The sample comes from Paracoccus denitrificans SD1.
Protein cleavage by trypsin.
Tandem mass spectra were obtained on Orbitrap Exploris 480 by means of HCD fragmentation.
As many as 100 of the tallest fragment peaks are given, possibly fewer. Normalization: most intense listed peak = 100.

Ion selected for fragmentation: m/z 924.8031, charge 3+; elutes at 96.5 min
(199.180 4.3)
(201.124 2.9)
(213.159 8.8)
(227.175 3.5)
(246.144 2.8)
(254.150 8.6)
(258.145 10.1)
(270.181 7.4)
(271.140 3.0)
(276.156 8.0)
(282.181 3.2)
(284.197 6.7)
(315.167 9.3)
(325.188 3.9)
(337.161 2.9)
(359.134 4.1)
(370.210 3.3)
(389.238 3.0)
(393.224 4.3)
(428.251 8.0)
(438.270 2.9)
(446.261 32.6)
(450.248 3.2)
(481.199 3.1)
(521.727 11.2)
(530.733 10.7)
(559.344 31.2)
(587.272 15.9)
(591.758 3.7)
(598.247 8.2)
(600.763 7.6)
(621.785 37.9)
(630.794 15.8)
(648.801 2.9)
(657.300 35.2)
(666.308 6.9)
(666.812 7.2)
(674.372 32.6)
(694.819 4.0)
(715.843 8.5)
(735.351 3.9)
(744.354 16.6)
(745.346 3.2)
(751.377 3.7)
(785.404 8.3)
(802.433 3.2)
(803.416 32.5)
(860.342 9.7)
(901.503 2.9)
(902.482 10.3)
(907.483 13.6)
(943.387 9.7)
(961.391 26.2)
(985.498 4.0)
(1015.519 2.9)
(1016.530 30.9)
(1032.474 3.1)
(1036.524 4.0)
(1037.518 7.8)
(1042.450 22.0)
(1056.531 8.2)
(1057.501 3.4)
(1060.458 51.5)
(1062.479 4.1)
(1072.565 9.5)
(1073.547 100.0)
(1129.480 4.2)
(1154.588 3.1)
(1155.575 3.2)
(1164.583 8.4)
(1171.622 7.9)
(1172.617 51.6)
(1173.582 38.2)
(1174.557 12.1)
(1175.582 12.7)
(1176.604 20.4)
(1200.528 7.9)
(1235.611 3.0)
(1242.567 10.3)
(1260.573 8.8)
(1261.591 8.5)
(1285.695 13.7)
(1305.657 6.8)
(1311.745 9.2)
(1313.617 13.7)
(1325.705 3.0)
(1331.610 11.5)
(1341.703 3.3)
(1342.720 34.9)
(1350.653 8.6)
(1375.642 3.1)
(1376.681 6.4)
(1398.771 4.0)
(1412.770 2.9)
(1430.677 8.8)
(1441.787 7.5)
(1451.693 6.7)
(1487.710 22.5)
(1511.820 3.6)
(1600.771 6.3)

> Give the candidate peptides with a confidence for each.
TETHEFDTVISAVGIVGNVEN[+0.9840]LGLEK
How sure: 99%
Other possibilities: none close

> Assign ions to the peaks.
int TV 201.124, int VI 213.159, y2-H2O 258.145, int VGI 270.181, int VGN 271.140, y2 276.156, int LGL 284.197, int SAVG 315.167, int VGNV 370.210, y3 389.238, y4-H2O 428.251, y4 446.261, b8++ 481.199, b9-H2O++ 521.727, b9++ 530.733, y5 559.344, b10++ 587.272, b5 598.247, b11-H2O++ 621.785, b11++ 630.794, b12-H2O++ 657.300, b12++ 666.308, b12++ M+1 666.812, y6 674.372, b13++ 715.843, b14-H2O++ 735.351, b14++ 744.354, y7-H2O 785.404, y7 803.416, b7 860.342, y8 902.482, b8-H2O 943.387, b8 961.391, b19++ 985.498, y9 1016.530, b9-H2O 1042.450, b9 1060.458, y10 1073.547, y11 1172.617, b11-H2O 1242.567, b11 1260.573, y12 1285.695, y13-NH3 1325.705, b12 1331.610, y13 1342.720, b13 1430.677, y14 1441.787, b14 1487.710, b15 1600.771

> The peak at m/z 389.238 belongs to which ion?
Ion y3 is the peak at m/z 389.238: the last 3 residues (LEK), charge 1+.

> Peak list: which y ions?
y2, y3, y4, y5, y6, y7, y8, y9, y10, y11, y12, y13 and y14.

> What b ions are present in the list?
b5, b7, b8, b9, b10, b11, b12, b13, b14, b15 and b19.